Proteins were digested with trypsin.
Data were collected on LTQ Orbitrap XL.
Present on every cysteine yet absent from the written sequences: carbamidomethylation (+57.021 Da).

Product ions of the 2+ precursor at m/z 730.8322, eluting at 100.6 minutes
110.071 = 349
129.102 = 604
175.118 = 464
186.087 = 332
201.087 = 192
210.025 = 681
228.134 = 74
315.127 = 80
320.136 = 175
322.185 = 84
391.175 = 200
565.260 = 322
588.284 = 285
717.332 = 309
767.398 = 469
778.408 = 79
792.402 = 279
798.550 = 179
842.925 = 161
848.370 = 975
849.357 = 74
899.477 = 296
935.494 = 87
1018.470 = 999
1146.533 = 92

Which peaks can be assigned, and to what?
* 175.12 = y1
* 322.19 = y2
* 588.28 = y4
* 717.33 = y5
* 848.37 = y6
* 1018.47 = y8
* 1146.53 = y9
* 186.09 = b3
* 315.13 = b4
* 565.26 = y9-NH3++
* 201.09 = internal AE
* 110.07 = immonium H

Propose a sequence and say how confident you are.
GGAEQGIMEHEFR (confidence 99%)